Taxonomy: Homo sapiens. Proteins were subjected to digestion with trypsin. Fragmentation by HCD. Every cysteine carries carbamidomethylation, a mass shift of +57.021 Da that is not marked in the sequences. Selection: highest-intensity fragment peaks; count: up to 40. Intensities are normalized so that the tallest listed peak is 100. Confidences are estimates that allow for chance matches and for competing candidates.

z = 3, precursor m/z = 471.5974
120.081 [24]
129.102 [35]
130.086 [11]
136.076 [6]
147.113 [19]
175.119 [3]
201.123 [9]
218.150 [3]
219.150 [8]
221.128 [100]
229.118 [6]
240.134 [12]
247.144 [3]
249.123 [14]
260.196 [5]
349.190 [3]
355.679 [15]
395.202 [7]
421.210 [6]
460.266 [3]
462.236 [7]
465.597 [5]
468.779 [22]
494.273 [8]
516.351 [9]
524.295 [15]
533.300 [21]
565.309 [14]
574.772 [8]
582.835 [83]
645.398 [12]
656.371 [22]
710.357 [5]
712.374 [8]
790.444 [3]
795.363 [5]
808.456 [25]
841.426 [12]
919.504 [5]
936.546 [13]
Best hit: TFVEKYEKQIK
Confidence: near certain
Explained intensity: 81%; Bonds covered: 9 of 10; Source protein: Hsp90 co-chaperone Cdc37 (CDC37, Q16543); Position in protein: 150-160; Observed mass: 1411.770 Da; Stretches of unproven order: K8-Q9
Fragment annotation: 120.081 (Imm-F); 129.102 (y1-H2O); 130.086 (y1-NH3); 136.076 (Imm-Y); 147.113 (y1); 201.123 (int(VE-CO)); 219.150 (int(FV-CO)); 221.128 (a2); 229.118 (int(VE)); 247.144 (int(FV)); 249.123 (b2); 260.196 (y2); 421.210 (int(EKY)); 460.266 (y7-NH3²⁺); 465.597 (parent-H2O³⁺); 468.779 (y7²⁺); 516.351 (y4); 524.295 (y8-H2O²⁺); 533.300 (y8²⁺); 582.835 (y9²⁺); 645.398 (y5); 656.371 (y10²⁺); 790.444 (y6-H2O); 808.456 (y6); 936.546 (y7)